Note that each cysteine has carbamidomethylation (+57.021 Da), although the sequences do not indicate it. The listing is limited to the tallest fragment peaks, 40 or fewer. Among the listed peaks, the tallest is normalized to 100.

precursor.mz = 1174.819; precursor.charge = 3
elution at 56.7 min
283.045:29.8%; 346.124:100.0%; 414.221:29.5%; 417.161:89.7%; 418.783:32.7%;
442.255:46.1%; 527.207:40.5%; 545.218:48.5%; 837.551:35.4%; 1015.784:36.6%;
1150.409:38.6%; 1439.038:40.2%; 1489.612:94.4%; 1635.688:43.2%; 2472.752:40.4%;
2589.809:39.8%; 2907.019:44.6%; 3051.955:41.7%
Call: TDEAQPDVKEEEEEEEGEEEEEEKAEEAEK
Reliability: 60%
Measured neutral mass: 3521.435 Da
Explained peaks: 346.124 is b3, 1489.612 is y25 2+, 417.161 is b4, 545.218 is b5, 1635.688 is y14, 527.207 is b5-H2O

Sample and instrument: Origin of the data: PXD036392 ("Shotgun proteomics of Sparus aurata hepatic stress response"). The origin of the sample is Sparus aurata. Experimental condition: material: liver; trial: overcrowding; time: 54 days. Protease: trypsin. Recorded on Q Exactive.